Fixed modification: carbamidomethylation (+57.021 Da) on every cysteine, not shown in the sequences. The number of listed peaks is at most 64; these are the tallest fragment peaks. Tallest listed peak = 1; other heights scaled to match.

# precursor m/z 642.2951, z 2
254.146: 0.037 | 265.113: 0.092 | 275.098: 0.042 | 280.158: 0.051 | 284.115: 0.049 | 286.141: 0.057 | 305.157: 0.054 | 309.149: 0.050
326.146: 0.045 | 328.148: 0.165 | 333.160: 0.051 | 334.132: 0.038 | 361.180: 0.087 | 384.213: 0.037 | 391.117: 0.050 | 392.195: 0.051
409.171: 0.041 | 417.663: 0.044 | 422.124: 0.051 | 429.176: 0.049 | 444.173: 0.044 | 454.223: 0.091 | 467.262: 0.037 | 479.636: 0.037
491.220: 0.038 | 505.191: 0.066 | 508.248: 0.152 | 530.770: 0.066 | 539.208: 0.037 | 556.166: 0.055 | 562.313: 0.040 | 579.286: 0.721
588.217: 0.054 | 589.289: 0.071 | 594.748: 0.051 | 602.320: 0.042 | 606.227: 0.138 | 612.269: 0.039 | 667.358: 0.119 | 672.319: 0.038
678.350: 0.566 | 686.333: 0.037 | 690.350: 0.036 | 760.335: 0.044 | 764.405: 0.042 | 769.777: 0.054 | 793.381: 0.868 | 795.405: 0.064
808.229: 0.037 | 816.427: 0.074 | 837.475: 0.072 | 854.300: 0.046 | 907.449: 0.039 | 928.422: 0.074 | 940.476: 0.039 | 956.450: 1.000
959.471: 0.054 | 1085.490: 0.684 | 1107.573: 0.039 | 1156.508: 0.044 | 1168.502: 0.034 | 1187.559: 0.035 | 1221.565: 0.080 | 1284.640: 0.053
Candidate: (+26)-TAEYDVAFGER (fairly high, 85%)
Modifications: an acetaldehyde adduct on the N-terminus
Monoisotopic mass: 1282.5830 Da
Precursor mass error: -5.7 ppm
Observed mass: 1282.576 Da
Order taken from the database: G9-R11
Peaks accounted for: y8 at 956.45, y7 at 793.38, y5 at 579.29, y9 at 1085.49, y6 at 678.35, b3 at 328.15, y4 at 508.25, b5 at 606.23, y3 at 361.18, b5-H2O at 588.22, y10 at 1156.51, b4 at 491.22

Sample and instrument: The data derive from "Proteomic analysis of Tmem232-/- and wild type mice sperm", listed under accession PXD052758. Species sampled: Mus musculus. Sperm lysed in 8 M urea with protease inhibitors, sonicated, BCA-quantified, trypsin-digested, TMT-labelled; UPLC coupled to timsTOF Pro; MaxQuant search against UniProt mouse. Conditions of this sample: material: sperm from caudal epididymis; time: 8 weeks old; multiplexed genotypes: Tmem232 knockout and wild type. Protease used: trypsin. The measurements were made on timsTOF Pro. Multiply charged fragments may be listed at their singly charged m/z, since the data were charge-deconvoluted.